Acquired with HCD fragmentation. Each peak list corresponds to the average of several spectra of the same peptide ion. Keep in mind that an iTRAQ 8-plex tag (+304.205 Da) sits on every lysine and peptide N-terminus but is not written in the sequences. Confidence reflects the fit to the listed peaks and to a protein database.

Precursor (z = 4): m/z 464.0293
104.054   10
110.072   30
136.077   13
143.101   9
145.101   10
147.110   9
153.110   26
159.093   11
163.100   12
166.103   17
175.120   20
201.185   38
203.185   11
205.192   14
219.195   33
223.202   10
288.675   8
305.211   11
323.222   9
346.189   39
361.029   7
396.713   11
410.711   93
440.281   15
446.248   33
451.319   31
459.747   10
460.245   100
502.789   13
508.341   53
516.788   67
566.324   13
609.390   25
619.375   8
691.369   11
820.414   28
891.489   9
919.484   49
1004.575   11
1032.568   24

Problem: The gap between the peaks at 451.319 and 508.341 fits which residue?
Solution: The spacing comes out at 57.022. That corresponds to glycine (G), residue mass 57.021.

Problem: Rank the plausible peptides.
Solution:
* RDDEVIVLTGK | 99%

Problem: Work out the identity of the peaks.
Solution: b2²⁺ at 288.675, cleaved tag at 305.211, b3²⁺ at 346.189, b4²⁺ at 410.711, y1 at 451.319, b5²⁺ at 460.245, y2 at 508.341, b6²⁺ at 516.788, b7²⁺ at 566.324, y3 at 609.390, b3 at 691.369, b4 at 820.414, a5 at 891.489, b5 at 919.484, a6 at 1004.575, b6 at 1032.568

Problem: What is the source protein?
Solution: Large ribosomal subunit protein uL24 (rplX, P60624), residues 7 to 17.

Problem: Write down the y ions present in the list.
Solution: y1, y2 and y3.